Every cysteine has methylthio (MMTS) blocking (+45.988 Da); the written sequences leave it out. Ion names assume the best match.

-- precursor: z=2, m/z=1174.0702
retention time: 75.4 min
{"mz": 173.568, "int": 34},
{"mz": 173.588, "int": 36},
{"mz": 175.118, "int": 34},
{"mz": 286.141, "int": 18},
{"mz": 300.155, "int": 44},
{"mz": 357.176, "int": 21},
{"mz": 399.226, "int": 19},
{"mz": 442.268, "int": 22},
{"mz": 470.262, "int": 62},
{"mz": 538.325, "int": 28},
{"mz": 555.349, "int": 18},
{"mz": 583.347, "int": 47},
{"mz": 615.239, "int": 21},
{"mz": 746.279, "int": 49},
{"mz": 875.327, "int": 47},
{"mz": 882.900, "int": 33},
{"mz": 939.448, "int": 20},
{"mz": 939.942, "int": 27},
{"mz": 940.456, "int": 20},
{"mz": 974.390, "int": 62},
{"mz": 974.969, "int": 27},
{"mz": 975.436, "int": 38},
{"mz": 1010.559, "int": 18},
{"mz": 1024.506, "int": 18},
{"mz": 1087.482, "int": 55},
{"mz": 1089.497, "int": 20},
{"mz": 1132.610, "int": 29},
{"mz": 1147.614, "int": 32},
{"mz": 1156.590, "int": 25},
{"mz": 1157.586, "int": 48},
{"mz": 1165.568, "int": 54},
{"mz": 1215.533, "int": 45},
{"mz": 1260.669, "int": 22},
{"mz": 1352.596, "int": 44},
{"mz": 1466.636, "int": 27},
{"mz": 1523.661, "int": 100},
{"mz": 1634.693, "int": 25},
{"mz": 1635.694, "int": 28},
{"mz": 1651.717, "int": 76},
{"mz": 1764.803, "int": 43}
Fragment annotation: 175.12 [y1 +R] | 615.24 [y4 +CYQ] | 746.28 [y5 +M] | 875.33 [y6 +E] | 974.39 [y7 +V] | 1087.48 [y8 +I] | 1215.53 [y9 +Q] | 1352.60 [y10 +H] | 1466.64 [y11 +N] | 1523.66 [y12 +G] | 1651.72 [y13 +Q] | 1764.80 [y14 +L] | 882.90 [y14++] | 939.45 [y15++ +L] | 974.97 [y16++ +A] | 1024.51 [y17++ +V] | 300.16 [b3 +LGE] | 399.23 [b4 +V] | 470.26 [b5 +A] | 583.35 [b6 +L] | 1132.61 [b11] | 1260.67 [b12 +Q] | 1634.69 [y13-NH3] | 442.27 [a5] | 555.35 [a6] | 1165.57 [precursor-NH3++] | 286.14 [internal GEV] | 357.18 [internal GEVA] | 939.94 [y15++ isotope] | 1635.69 [y13-NH3 isotope]
Top candidate: LGEVALLQGNHQIVEMCYQR (very high)
Mods: only the fixed ones; Elemental formula: C100H163N29O30S3; Calculated monoisotopic mass: 2346.1283 Da; Mass error: -1.0 ppm; Backbone bonds with an ion: 15 of 19; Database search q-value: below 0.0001; Measured neutral mass: 2346.126 Da; Residues whose order the peaks leave open: L1-E3, C17-Q19

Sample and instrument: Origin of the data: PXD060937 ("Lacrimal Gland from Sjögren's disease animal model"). Species: Mus musculus. The sample: material: lacrimal gland; strain: NOR/LtJ (NOD-derived); health: Sjögren's disease model (dry eye); time: 38 weeks of age; extract: urea lysate, S-Trap tryptic digest. Protease used: trypsin. Instrument and fragmentation method: Orbitrap Fusion ETD, HCD.